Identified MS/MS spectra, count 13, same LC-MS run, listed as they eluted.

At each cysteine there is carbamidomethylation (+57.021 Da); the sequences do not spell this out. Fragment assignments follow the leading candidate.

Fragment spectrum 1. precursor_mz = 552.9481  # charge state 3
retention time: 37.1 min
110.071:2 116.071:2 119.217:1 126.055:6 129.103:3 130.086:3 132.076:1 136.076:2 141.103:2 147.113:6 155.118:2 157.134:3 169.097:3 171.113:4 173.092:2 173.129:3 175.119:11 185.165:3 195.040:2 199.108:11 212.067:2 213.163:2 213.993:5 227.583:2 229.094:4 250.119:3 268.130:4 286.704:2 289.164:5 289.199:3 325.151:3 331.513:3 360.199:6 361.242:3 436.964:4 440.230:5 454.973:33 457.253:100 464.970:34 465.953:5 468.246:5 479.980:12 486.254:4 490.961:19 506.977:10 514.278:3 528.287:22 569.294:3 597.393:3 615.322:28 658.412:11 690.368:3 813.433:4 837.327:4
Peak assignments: AP-CO internal = 141.103, AP internal = 169.097, a2 = 171.113, y1 = 175.119, b2 = 199.108, NN internal = 229.094, b3-H2O = 268.130, y2 = 289.164, y3 = 360.199, y4-NH3 = 440.230, y4 = 457.253, b5-H2O = 468.246, b5 = 486.254, y5 = 528.287, b6-H2O = 569.294, y6 = 615.322
Interpretation: TPSTVTLNNNSAPANR
P(correct): 99%
PTMs: none
Measured neutral mass: 1655.822 Da

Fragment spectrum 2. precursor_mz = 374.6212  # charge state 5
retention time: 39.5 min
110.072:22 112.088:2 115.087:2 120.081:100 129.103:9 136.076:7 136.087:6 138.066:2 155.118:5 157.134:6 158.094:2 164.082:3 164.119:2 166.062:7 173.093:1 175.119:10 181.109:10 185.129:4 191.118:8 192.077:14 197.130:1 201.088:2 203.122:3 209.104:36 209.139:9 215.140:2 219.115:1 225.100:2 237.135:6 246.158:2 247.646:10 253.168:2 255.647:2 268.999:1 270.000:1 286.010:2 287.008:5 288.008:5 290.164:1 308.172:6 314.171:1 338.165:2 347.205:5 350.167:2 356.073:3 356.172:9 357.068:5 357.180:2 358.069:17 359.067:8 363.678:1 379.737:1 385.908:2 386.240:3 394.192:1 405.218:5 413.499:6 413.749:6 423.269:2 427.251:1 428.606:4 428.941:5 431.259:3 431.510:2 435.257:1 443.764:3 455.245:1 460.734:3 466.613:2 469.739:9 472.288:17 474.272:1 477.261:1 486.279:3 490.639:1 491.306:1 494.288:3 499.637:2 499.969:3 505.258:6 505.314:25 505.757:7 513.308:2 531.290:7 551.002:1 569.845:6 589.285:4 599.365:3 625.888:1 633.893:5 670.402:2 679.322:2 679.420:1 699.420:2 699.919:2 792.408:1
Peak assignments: imm H = 110.072, imm R-NH3 = 112.088, imm F = 120.081, AL-CO internal = 157.134, y1-NH3 = 158.094, TA internal = 173.093, y1 = 175.119, AH-CO internal = 181.109, AL internal = 185.129, a2 = 191.118, AH internal = 209.104, HV-CO internal = 209.139, b2 = 219.115, HV internal = 237.135, y2 = 246.158, AHV internal = 308.172, b3-H2O = 338.165, y3 = 347.205, b3 = 356.172, y7^2+ = 379.737, y10^3+ = 385.908, y10^3+ isotope = 386.240, y11^3+ = 428.606, y11^3+ isotope = 428.941, y8-NH3^2+ = 435.257, y8^2+ = 443.764, b4 = 455.245, y12^3+ = 472.288, y4-NH3 = 486.279, y13^3+ = 505.314, y9-NH3^2+ = 513.308, y14^3+ = 551.002, y10-NH3^2+ = 569.845, y5-NH3 = 599.365, y11-NH3^2+ = 633.893, y6-NH3 = 670.402, y12-NH3^2+ = 699.420, y12-NH3^2+ isotope = 699.919
Interpretation: FAHVMKLRQAALRTAR
P(correct): 99%
PTMs: none
Measured neutral mass: 1868.070 Da

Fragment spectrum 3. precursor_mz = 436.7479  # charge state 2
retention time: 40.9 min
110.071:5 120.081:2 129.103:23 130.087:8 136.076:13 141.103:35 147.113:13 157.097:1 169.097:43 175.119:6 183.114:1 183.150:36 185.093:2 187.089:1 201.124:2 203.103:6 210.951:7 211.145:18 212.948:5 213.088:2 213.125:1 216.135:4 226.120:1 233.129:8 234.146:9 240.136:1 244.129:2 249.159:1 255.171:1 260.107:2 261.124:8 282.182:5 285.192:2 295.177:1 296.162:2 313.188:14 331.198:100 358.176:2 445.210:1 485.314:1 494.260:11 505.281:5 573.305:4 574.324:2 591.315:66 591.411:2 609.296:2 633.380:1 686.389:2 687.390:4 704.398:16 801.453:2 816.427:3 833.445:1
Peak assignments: y1-H2O = 129.103, y1-NH3 = 130.087, imm Y = 136.076, a2 = 141.103, y1 = 147.113, PS-CO internal = 157.097, b2 = 169.097, PL-CO internal = 183.150, PS internal = 185.093, PL internal = 211.145, y2-H2O = 216.135, PY-CO internal = 233.129, y2 = 234.146, PY internal = 261.124, b3 = 282.182, y5^2+ = 296.162, y3-H2O = 313.188, y3 = 331.198, PYP internal = 358.176, PYPS internal = 445.210, y4 = 494.260, y5-H2O = 573.305, y5 = 591.315, y6-H2O = 686.389, y6 = 704.398, y7 = 801.453
Interpretation: APLPYPSK
P(correct): 99%
PTMs: none
Measured neutral mass: 871.481 Da

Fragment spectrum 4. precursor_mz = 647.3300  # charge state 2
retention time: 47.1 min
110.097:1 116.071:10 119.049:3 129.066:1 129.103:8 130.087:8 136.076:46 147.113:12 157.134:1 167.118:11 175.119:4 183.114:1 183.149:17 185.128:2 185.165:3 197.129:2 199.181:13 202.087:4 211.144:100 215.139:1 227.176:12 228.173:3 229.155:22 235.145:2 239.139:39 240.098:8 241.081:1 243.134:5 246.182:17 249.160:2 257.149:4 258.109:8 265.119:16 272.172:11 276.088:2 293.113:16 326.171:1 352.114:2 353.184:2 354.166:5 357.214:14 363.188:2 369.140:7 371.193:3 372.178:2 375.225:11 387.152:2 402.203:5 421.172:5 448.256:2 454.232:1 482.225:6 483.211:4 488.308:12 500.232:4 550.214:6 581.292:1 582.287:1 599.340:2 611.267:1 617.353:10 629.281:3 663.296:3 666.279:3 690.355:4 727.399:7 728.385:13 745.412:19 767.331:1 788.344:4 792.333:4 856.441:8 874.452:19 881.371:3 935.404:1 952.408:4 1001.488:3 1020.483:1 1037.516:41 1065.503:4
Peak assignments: a1 = 116.071, y1-H2O = 129.103, y1-NH3 = 130.087, imm Y = 136.076, y1 = 147.113, EI-CO internal = 215.139, a2 = 229.155, b2-H2O = 239.139, EQ-H2O internal = 240.098, EI internal = 243.134, y2 = 246.182, b2 = 257.149, EQ internal = 258.109, YE-CO internal = 265.119, YE internal = 293.113, QEI-H2O internal = 353.184, EIE-H2O internal = 354.166, y3-H2O = 357.214, EQE-H2O internal = 369.140, QEI internal = 371.193, EIE internal = 372.178, y3 = 375.225, EQE internal = 387.152, b3-H2O = 402.203, YEQ internal = 421.172, y4 = 488.308, EQEI internal = 500.232, YEQE internal = 550.214, y5-H2O = 599.340, y5 = 617.353, y6-H2O = 727.399, y6-NH3 = 728.385, y6 = 745.412, b6-H2O = 788.344, y7-H2O = 856.441, y7 = 874.452, y8-NH3 = 1020.483, y8 = 1037.516
Interpretation: (ac)-TLYEQEIEVK
P(correct): 99%
PTMs: acetylation on the N-terminus
Measured neutral mass: 1292.645 Da

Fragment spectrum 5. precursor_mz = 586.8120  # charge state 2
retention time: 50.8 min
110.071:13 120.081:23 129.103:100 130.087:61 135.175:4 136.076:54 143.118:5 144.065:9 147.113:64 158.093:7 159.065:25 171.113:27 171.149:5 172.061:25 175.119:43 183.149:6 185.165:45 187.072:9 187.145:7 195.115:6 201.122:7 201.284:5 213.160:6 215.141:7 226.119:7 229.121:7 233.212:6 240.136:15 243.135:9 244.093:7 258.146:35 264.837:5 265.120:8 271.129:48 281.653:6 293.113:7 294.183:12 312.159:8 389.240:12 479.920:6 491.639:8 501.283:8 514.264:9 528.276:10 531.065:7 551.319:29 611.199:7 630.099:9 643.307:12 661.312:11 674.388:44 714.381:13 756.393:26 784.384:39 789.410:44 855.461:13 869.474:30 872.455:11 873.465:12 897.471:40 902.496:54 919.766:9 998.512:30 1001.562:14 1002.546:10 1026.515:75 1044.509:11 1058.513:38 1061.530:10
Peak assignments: y1-H2O = 129.103, y1-NH3 = 130.087, a1 = 144.065, y1 = 147.113, b1 = 172.061, VI-CO internal = 185.165, VI internal = 213.160, a2 = 243.135, y2-H2O = 258.146, b2 = 271.129, y3 = 389.240, y8^2+ = 501.283, IDRE internal = 514.264, RELE internal = 528.276, y5 = 674.388, a6 = 756.393, b6 = 784.384, y6 = 789.410, a7 = 869.474, b7 = 897.471, y7 = 902.496, a8 = 998.512, y8 = 1001.562, b8 = 1026.515
Interpretation: (ac)-EVIDRELEK
P(correct): 99%
PTMs: acetylation on the N-terminus
Measured neutral mass: 1171.609 Da

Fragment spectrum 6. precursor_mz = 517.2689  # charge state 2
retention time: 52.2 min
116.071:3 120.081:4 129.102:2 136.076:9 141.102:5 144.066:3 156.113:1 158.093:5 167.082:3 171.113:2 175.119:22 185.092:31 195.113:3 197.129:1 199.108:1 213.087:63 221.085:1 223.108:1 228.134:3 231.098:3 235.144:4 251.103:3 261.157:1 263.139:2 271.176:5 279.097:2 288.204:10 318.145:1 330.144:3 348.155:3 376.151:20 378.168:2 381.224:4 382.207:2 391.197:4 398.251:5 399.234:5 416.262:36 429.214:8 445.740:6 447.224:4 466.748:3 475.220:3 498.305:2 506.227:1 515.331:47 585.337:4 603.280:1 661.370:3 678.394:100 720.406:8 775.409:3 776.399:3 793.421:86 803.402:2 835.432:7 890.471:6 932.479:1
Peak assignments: a1 = 116.071, imm Y = 136.076, b1 = 144.066, y1-NH3 = 158.093, y1 = 175.119, PD-CO internal = 185.092, PD internal = 213.087, b2-H2O = 223.108, VQ internal = 228.134, YV-CO internal = 235.144, DY-CO internal = 251.103, YV internal = 263.139, y2-NH3 = 271.176, DY internal = 279.097, y2 = 288.204, PDY internal = 376.151, DYV internal = 378.168, YVQ internal = 391.197, y3-H2O = 398.251, y3-NH3 = 399.234, y3 = 416.262, y7^2+ = 445.740, PDYV internal = 475.220, y4-NH3 = 498.305, DYVQ internal = 506.227, y4 = 515.331, PDYVQ internal = 603.280, y5-NH3 = 661.370, y5 = 678.394, y6-H2O = 775.409, y6-NH3 = 776.399, y6 = 793.421, y7 = 890.471
Interpretation: (ac)-TPDYVQIR
P(correct): 99%
PTMs: acetylation on the N-terminus
Measured neutral mass: 1032.523 Da

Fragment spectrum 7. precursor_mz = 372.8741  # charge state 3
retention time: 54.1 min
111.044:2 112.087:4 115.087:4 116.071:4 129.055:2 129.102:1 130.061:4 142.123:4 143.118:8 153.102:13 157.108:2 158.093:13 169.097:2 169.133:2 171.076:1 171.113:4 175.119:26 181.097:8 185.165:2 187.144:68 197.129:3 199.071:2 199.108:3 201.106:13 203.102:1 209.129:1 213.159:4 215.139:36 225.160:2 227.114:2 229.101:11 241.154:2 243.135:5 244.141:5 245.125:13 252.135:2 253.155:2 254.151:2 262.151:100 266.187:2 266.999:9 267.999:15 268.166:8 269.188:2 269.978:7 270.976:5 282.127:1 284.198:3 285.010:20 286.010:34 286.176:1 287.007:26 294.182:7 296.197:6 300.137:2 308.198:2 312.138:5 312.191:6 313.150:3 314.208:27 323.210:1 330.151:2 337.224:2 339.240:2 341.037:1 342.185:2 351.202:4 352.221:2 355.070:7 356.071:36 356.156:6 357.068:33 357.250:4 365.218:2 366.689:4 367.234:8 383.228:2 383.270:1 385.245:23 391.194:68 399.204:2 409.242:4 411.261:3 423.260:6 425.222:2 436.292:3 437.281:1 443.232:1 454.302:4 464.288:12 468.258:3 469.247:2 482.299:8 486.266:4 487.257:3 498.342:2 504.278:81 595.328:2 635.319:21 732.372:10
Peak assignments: imm R-NH3 = 112.087, VA-CO internal = 143.118, y1-H2O = 157.108, y1-NH3 = 158.093, AP internal = 169.097, VA internal = 171.113, y1 = 175.119, IV-CO internal = 185.165, a2 = 187.144, b2-H2O = 197.129, PM-CO internal = 201.106, IV internal = 213.159, b2 = 215.139, PM internal = 229.101, LE internal = 243.135, y2-H2O = 244.141, y2-NH3 = 245.125, y2 = 262.151, VAP internal = 268.166, IVA internal = 284.198, b3-H2O = 296.197, APM internal = 300.137, b3 = 314.208, PML internal = 342.185, a4 = 357.250, y6^2+ = 366.689, b4-H2O = 367.234, b4 = 385.245, y3 = 391.194, VAPM internal = 399.204, y8-NH3^2+ = 443.232, a5 = 454.302, b5-H2O = 464.288, b5 = 482.299, y4-H2O = 486.266, y4-NH3 = 487.257, y4 = 504.278, b6-H2O = 595.328, y5 = 635.319, y6 = 732.372
Interpretation: TIVAPMLESR
P(correct): 99%
PTMs: none
Measured neutral mass: 1115.600 Da

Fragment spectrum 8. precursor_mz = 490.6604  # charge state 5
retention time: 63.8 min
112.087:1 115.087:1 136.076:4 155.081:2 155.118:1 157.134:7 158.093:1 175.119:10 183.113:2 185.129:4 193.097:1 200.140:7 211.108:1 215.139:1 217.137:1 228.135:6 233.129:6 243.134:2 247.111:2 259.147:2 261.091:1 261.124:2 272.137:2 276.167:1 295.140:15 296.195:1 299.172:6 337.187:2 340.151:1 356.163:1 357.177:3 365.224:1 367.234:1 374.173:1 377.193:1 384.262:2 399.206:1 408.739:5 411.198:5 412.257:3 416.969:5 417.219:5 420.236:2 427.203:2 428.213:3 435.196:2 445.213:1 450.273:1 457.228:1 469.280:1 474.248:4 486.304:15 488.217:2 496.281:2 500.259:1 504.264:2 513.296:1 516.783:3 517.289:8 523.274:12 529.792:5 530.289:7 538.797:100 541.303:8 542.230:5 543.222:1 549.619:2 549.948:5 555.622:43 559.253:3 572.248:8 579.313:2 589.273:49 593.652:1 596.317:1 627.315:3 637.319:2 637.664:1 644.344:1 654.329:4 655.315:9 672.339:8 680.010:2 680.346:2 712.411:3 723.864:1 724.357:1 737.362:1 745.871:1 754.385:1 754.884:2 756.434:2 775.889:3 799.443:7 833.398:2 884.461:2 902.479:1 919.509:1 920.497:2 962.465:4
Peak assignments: imm R-NH3 = 112.087, imm Y = 136.076, PG internal = 155.081, a2 = 157.134, y1-NH3 = 158.093, y1 = 175.119, b2 = 185.129, LN-CO internal = 200.140, LT internal = 215.139, LN internal = 228.135, PY-CO internal = 233.129, IE internal = 243.134, EM internal = 261.091, PY internal = 261.124, RD internal = 272.137, y2 = 276.167, b3 = 299.172, IEM-H2O internal = 356.163, NIE internal = 357.177, y6^2+ = 365.224, IEM internal = 374.173, GYR internal = 377.193, a4 = 384.262, MLPG internal = 399.206, y7^2+ = 408.739, b4 = 412.257, YRD internal = 435.196, y4-NH3 = 469.280, PGYR internal = 474.248, y4 = 486.304, NIEM internal = 488.217, y12^3+ = 504.264, y13^3+ = 523.274, y9-H2O^2+ = 529.792, y9-NH3^2+ = 530.289, y9^2+ = 538.797, b5 = 541.303, y14^3+ = 555.622, PGYRD internal = 589.273, a6 = 644.344, b6-H2O = 654.329, b6-NH3 = 655.315, b6 = 672.339, y17^3+ = 680.010, y17^3+ isotope = 680.346, y6-NH3 = 712.411, y13-NH3^2+ = 775.889, y7-NH3 = 799.443
Interpretation: ALNIEMLPGYRDPYSSRPLTR
P(correct): 99%
PTMs: none
Measured neutral mass: 2448.266 Da

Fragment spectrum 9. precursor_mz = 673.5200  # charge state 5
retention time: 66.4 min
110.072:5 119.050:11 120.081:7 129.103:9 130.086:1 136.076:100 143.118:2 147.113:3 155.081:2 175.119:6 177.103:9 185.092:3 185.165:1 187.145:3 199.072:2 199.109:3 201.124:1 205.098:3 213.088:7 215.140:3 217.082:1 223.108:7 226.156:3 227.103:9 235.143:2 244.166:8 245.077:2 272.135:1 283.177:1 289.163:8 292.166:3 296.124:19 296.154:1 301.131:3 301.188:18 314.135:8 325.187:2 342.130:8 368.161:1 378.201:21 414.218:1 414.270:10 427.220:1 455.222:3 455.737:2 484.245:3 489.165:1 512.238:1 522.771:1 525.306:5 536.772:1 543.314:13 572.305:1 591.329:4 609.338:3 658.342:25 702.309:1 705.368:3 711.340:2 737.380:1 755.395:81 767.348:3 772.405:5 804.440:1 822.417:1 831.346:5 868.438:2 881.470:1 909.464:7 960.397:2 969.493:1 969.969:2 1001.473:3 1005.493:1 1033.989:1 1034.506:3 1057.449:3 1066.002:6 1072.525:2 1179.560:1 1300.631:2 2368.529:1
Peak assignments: imm H = 110.072, y1-H2O = 129.103, y1-NH3 = 130.086, imm Y = 136.076, y1 = 147.113, GP internal = 155.081, PD-CO internal = 185.092, ES-H2O internal = 199.072, EP-CO internal = 199.109, PD internal = 213.088, ES internal = 217.082, y2-H2O = 226.156, EP internal = 227.103, y2 = 244.166, DE internal = 245.077, y3-H2O = 283.177, PES-H2O internal = 296.124, YH internal = 301.131, y3 = 301.188, PES internal = 314.135, DEP internal = 342.130, y7^2+ = 378.201, y4 = 414.270, PM(ox)DE internal = 489.165, PDEIG internal = 512.238, y5-H2O = 525.306, y5 = 543.314, y6 = 658.342, y7-H2O = 737.380, y7 = 755.395, y9 = 1005.493
Interpretation: NVQRLYHYVEWRPM(ox)DEPESYPDEIGPK
P(correct): 90%
PTMs: oxidation on M14
Measured neutral mass: 3362.564 Da

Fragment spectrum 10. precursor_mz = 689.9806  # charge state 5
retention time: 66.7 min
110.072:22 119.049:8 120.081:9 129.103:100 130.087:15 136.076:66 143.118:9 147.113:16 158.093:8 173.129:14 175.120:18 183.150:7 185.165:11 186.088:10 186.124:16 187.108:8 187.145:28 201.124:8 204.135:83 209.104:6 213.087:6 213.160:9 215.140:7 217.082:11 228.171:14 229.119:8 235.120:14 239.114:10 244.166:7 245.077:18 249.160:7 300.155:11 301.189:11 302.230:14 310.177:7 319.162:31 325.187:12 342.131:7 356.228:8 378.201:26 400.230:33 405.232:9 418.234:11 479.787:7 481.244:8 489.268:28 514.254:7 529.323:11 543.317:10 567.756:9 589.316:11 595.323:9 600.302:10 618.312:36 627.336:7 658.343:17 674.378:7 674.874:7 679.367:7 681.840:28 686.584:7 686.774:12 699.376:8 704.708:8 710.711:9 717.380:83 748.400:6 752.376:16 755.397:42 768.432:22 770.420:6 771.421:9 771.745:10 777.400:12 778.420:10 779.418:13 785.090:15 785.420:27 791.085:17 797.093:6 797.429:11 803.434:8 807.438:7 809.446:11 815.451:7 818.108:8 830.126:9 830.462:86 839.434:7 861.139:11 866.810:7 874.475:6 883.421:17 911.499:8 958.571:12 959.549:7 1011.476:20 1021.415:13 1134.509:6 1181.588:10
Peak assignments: y1-H2O = 129.103, y1-NH3 = 130.087, imm Y = 136.076, y1 = 147.113, y2-H2O = 186.124, y2-NH3 = 187.108, y2 = 204.135, VEA internal = 300.155, y3 = 319.162, TLY internal = 378.201, b3 = 400.230, b6-H2O^2+ = 405.232, y4 = 418.234, y9^2+ = 479.787, y5 = 489.268, y10^2+ = 529.323, y6-H2O = 600.302, y6 = 618.312, parent-NH3^5+ = 686.584, y7-H2O = 699.376, y7 = 717.380, y14-NH3^2+ = 770.420, b18^3+ = 797.093, b18^3+ isotope = 797.429, b6-H2O = 809.446, b19^3+ = 830.126, y8 = 830.462, y9 = 958.571
Interpretation: RKDRRDRMLRTLYEQEIEVKIVEAVDGK
P(correct): 90%
PTMs: none
Measured neutral mass: 3444.867 Da

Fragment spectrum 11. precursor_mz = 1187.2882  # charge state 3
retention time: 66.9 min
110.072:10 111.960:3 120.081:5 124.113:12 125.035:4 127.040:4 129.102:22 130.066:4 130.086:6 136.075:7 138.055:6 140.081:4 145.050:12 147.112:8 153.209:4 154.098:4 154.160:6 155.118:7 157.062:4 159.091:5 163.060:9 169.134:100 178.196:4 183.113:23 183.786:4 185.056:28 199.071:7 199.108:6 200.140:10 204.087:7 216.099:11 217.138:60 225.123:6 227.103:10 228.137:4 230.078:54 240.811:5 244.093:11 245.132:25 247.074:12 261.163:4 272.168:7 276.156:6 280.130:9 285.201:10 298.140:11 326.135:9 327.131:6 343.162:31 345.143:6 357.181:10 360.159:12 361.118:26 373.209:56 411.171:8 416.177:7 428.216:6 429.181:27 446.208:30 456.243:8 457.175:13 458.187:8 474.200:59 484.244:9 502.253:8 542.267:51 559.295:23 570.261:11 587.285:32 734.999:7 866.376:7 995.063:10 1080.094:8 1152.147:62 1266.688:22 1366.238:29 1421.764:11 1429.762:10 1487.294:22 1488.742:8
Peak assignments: y1-H2O = 129.102, y2-NH3^2+ = 130.066, y1-NH3 = 130.086, imm Y = 136.075, y1 = 147.112, imm W = 159.091, a2 = 217.138, b2 = 245.132, y2 = 276.156, DNI internal = 343.162, b3 = 360.159, MDN internal = 361.118, y3 = 373.209, IDQA internal = 428.216, a4 = 446.208, b4-NH3 = 457.175, DNID internal = 458.187, b4 = 474.200, y4-H2O = 484.244, y4 = 502.253, a5 = 559.295, b5-NH3 = 570.261, b5 = 587.285, y18^2+ = 1152.147, y23^2+ = 1429.762, y24^2+ = 1487.294
Interpretation: LMDNIDQAQLDWELIYIGRKRMQVKEPEK
P(correct): 90%
PTMs: none
Measured neutral mass: 3558.843 Da

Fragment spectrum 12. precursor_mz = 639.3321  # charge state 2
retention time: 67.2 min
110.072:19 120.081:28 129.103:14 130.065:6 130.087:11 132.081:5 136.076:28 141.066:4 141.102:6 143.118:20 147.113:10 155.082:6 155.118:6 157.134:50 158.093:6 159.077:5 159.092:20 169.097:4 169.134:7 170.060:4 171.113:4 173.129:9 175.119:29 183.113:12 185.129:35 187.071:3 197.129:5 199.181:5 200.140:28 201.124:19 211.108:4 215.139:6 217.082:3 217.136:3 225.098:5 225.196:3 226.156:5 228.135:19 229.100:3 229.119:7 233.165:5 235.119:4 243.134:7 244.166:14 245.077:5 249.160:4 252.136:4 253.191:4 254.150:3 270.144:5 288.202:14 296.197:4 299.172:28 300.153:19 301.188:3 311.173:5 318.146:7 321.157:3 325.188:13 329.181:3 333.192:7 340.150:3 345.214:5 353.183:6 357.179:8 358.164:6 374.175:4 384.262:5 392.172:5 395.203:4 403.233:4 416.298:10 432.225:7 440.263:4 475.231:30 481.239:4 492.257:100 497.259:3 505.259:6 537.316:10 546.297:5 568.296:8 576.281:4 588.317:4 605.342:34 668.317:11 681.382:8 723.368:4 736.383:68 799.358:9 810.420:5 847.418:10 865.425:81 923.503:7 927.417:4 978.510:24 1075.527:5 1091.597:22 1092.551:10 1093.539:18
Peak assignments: imm Y = 136.076, PG internal = 155.082, a2 = 157.134, y1-NH3 = 158.093, y1 = 175.119, b2 = 185.129, LN(deam)-CO internal = 201.124, IE-CO internal = 215.139, LN(deam) internal = 229.119, IE internal = 243.134, b3 = 300.153, PGY internal = 318.146, y2-NH3 = 321.157, N(deam)IE-H2O internal = 340.150, N(deam)IE internal = 358.164, IEM internal = 374.175, y3 = 395.203, y4-NH3 = 475.231, y4 = 492.257, y5-NH3 = 588.317, y5 = 605.342, y6 = 736.383, y7-H2O = 847.418, y7 = 865.425, y8 = 978.510, y9-H2O = 1075.527, y9 = 1093.539
Interpretation: ALN(deam)IEMLPGYR
P(correct): 99%
PTMs: deamidation on N3
Measured neutral mass: 1276.650 Da

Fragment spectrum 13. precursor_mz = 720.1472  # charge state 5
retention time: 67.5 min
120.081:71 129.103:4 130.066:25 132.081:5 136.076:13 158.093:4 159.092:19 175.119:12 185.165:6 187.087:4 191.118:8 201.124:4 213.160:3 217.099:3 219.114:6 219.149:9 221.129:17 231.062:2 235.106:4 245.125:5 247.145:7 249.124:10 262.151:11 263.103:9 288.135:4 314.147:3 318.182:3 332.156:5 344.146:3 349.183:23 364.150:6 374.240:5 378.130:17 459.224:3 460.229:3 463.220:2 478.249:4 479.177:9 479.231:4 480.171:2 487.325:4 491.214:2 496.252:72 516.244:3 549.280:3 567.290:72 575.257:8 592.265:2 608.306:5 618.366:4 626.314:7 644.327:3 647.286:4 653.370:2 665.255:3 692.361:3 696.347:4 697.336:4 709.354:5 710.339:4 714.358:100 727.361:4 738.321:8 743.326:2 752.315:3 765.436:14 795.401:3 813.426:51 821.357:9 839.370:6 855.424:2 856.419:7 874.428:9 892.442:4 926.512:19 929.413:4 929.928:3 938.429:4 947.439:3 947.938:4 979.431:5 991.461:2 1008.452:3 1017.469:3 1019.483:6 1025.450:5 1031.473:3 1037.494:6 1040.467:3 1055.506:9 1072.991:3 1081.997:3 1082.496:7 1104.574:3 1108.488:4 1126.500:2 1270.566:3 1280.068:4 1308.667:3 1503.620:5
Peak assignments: imm F = 120.081, imm Y = 136.076, y1-NH3 = 158.093, imm W = 159.092, y1 = 175.119, IV-CO internal = 185.165, FA-CO internal = 191.118, IV internal = 213.160, FS-H2O internal = 217.099, FA internal = 219.114, VF-CO internal = 219.149, TF-CO internal = 221.129, DD internal = 231.062, FS internal = 235.106, y2-NH3 = 245.125, VF internal = 247.145, TF internal = 249.124, y2 = 262.151, FD internal = 263.103, TW internal = 288.135, VFA internal = 318.182, y3-NH3 = 332.156, DDI internal = 344.146, y3 = 349.183, TFD internal = 364.150, FDD internal = 378.130, PPHQ internal = 460.229, TFDD internal = 479.177, FDDI internal = 491.214, y4 = 496.252, y5-H2O = 549.280, y5 = 567.290, PPHQD internal = 575.257, b6-H2O = 626.314, b6 = 644.327, y6-H2O = 696.347, y6-NH3 = 697.336, y6 = 714.358, b7-H2O = 727.361, PPHQDY internal = 738.321, y7 = 813.426, b8-H2O = 874.428, b8 = 892.442, y8 = 926.512, b16-H2O^2+ = 938.429, b16^2+ = 947.439, b16^2+ isotope = 947.938, b17-H2O^2+ = 1031.473, b9-H2O = 1037.494, b9 = 1055.506, b18-H2O^2+ = 1081.997, b18-NH3^2+ = 1082.496, b21-H2O^2+ = 1270.566
Interpretation: EASDKLTFYPPHQDYTWTFDDIIVFAFSSR
P(correct): 90%
PTMs: none
Measured neutral mass: 3595.700 Da

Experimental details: Species of origin: Homo sapiens. The proteins were cleaved with trypsin. Fragmented using HCD.